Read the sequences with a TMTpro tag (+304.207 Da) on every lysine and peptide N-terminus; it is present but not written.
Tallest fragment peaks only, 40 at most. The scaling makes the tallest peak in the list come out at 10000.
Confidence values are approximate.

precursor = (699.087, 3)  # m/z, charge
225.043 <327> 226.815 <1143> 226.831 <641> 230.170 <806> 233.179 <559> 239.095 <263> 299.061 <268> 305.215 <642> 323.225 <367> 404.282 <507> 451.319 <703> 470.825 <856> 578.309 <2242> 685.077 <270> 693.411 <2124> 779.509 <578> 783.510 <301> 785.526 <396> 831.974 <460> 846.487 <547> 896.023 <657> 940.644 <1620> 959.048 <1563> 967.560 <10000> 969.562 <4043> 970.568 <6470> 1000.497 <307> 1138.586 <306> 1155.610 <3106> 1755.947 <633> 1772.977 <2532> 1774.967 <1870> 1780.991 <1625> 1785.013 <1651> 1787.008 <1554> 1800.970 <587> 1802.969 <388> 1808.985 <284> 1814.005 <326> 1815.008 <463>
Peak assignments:
305.215	tag ion
404.282	b1
451.319	y1
470.825	y3++
578.309	b7++
693.411	p-NH3+++
846.487	y9++
940.644	y3
1138.586	b7-NH3
1155.610	b7
Candidate: VGFRFEDGKK, probability 90%
PTMs: only the fixed ones
Bond coverage: 3 of 9
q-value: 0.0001
Neutral mass: 2094.239 Da

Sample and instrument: Proteolysis: trypsin. Instrument used: Orbitrap Fusion Lumos.